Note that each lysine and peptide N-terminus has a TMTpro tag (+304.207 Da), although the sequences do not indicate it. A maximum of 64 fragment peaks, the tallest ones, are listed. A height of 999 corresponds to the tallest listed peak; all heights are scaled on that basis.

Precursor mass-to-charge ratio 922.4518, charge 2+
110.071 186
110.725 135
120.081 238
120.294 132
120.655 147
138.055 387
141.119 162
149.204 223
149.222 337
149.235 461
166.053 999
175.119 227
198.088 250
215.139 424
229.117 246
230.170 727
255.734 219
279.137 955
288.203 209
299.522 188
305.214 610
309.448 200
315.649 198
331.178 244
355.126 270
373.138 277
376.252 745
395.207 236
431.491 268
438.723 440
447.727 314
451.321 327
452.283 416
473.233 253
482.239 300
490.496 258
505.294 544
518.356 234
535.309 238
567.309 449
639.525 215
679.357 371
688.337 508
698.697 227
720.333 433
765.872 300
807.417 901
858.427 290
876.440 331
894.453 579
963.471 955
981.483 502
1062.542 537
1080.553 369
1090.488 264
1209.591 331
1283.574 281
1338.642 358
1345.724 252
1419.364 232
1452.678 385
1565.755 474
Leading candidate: AESSQSSVEENLLM(ox) 99%
Modified residues: oxidation on M14
Formula: C69[13C]7H127N17[15N]2O31S
Share of listed intensity explained: 49%
Bond coverage: 12 of 13
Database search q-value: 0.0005
Source protein: Unconventional myosin-Vb (Myo5b, P21271)
Protein positions: 1045-1058
Organism: Mus musculus
Peptide ends: one end was not made by the enzyme
Order not fixed by the main ion series: none
Labelled peaks: {"166.053": "y1 +M(ox)", "279.137": "y2 +L", "376.252": "b1 +A", "505.294": "b2 +E", "679.357": "b4 +SS", "807.417": "b5 +Q", "894.453": "b6 +S", "981.483": "b7 +S", "1080.553": "b8 +V", "1209.591": "b9 +E", "1338.642": "b10 +E", "1452.678": "b11 +N", "1565.755": "b12 +L", "215.139": "y2-CH4SO", "876.440": "b6-H2O", "963.471": "b7-H2O", "1062.542": "b8-H2O", "229.117": "internal VE", "355.126": "internal EEN-H2O", "373.138": "internal EEN", "305.214": "whole tag"}

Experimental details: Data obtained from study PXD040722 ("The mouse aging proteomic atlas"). The analysed material came from Mus musculus. Conditions of this sample: strain: C57BL/6J; genotype: wild type; mixed in run: ages 6, 15, 24 and 30 months. The protease here was trypsin. Data acquired on Orbitrap Fusion Lumos.